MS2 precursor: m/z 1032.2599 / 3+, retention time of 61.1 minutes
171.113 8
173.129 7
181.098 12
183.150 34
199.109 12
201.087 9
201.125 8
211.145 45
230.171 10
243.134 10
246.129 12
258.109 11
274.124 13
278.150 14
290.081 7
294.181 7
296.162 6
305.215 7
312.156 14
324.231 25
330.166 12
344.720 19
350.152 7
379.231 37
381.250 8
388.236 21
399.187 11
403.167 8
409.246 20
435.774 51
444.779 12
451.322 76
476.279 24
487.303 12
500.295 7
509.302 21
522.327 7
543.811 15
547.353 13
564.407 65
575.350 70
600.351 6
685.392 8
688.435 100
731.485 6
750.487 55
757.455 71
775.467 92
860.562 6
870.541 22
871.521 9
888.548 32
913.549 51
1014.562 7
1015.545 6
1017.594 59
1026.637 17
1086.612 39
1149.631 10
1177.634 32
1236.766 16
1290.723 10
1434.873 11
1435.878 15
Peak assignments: y1 at 451.322, y2 at 564.407, y3 at 750.487, y4 at 913.549, y5 at 1026.637, y7 at 1236.766, y9 at 1434.873, b2 at 476.279, b3 at 575.350, b4 at 688.435, b5 at 775.467, b6 at 888.548, b7 at 1017.594, b8 at 1177.634, b5-H2O at 757.455, b6-H2O at 870.541, b6-NH3 at 871.521, a3 at 547.353, a6 at 860.562, a8 at 1149.631, internal-GL at 171.113, internal-LS-CO at 173.129, internal-PT-H2O at 181.098, internal-LP-CO at 183.150, internal-PT at 199.109, internal-AE at 201.087, internal-LS at 201.125, internal-LP at 211.145, internal-LE at 243.134, internal-C(+57.02)I-CO at 246.129, internal-AEG at 258.109, internal-C(+57.02)I at 274.124, internal-PTP-H2O at 278.150, internal-EC(+57.02) at 290.081, internal-PTP at 296.162, internal-SLE-H2O at 312.156, internal-PII at 324.231, internal-SLE at 330.166, internal-YW at 350.152, internal-LEC(+57.02) at 403.167, internal-LPTP at 409.246, internal-PTPII at 522.327, internal-PTPIIY at 685.392, whole tag at 305.215, y9 M+1 at 1435.878
Suggested sequence: (+304.21)-GNVLSLEC(+57.02)IAEGLPTPIIYWIK(+304.21)
Reliability: 0.99
Formula: C132[13C]14H234N28[15N]4O38S
Precursor mass error: +4.7 ppm
Share of listed intensity explained: 79%
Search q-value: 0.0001
Stretches of unproven order: G1-N2, I9-L13, P14-T15, P16-I17

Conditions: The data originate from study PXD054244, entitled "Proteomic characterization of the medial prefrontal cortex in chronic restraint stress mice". Source organism: Mus musculus. The proteins had been digested by trypsin. What were the spectra measured on? Orbitrap Fusion Lumos.